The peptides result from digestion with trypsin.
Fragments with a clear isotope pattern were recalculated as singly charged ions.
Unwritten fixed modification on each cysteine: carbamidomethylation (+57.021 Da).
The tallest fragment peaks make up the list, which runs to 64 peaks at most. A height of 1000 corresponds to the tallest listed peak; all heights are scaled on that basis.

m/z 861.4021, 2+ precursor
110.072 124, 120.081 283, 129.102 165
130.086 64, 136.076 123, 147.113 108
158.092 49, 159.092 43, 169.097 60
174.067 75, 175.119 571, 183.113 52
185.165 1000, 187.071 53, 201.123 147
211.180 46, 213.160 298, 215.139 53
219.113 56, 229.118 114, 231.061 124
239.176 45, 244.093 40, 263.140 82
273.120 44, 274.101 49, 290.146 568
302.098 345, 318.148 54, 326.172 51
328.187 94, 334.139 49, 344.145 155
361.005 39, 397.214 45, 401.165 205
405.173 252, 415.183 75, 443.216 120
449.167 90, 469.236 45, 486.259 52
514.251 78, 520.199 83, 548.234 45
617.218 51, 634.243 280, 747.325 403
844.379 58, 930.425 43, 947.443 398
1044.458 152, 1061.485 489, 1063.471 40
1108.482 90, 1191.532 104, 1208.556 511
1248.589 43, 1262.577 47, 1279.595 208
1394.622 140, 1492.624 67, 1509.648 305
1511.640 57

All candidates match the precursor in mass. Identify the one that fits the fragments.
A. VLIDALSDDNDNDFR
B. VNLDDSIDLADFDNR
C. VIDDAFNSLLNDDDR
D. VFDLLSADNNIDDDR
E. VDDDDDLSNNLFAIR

The answer is C, VIDDAFNSLLNDDDR. How many b and y ions match? 3 for A, 1 for B, 16 for C, 5 for D and 1 for E.

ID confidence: high
Assignments:
  120.081 immonium F
  158.092 y1-NH3
  175.119 y1
  183.113 internal SL-H2O
  185.165 a2
  187.071 internal DA
  201.123 internal SL
  213.160 b2
  219.113 internal AF
  229.118 internal ID
  231.061 internal DD
  273.120 y2-NH3
  290.146 y2
  302.098 internal DDA
  328.187 b3
  334.139 internal DAF
  344.145 internal IDD
  405.173 y3
  415.183 internal IDDA
  443.216 b4
  449.167 internal DDAF
  486.259 a5
  514.251 b5
  520.199 y4
  617.218 y5-NH3
  634.243 y5
  747.325 y6
  844.379 b8-H2O
  930.425 y8-NH3
  947.443 y8
  1044.458 y9-NH3
  1061.485 y9
  1191.532 y10-NH3
  1208.556 y10
  1262.577 y11-NH3
  1279.595 y11
  1394.622 y12
  1492.624 y13-NH3
  1509.648 y13